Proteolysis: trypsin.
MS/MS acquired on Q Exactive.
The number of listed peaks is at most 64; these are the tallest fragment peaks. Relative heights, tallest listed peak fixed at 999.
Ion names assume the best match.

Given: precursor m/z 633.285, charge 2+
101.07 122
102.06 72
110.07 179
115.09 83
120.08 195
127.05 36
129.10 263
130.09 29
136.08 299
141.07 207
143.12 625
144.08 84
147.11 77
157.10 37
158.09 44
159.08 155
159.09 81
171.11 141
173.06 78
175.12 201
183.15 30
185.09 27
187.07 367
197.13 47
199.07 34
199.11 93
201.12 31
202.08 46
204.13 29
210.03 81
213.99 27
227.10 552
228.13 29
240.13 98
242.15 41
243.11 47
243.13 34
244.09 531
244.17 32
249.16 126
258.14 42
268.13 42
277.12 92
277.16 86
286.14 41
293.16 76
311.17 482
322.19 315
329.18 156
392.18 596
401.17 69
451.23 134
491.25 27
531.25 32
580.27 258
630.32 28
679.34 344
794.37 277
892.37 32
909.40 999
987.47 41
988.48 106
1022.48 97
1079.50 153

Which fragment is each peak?
y1: 175.12
y2: 322.19
y3: 451.23
y4: 580.27
y5: 679.34
y6: 794.37
y7: 909.40
y8: 1022.48
y9: 1079.50
b2: 187.07
b3: 244.09
y1-NH3: 158.09
y7-NH3: 892.37
y9-H2O^2: 531.25
a2: 159.08
internal GI-CO: 143.12
internal GI: 171.11
internal DG: 173.06
internal EF: 277.12
internal DGI: 286.14
internal DGIN[+0.9840]: 401.17
imm E: 102.06
imm F: 120.08

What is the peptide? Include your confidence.
ADGIN[+0.9840]DVEEFR
Match confidence: almost certain

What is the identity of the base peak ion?
Ion: y7. m/z: 909.40. Corresponds to the last 7 residues (NDVEEFR), charge 1+.

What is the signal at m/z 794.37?
You are looking at y6 at m/z 794.37, which corresponds to the last 6 residues (DVEEFR), charge 1+.

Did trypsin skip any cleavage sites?
Zero missed sites.

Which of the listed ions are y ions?
y1, y2, y3, y4, y5, y6, y7, y8 and y9.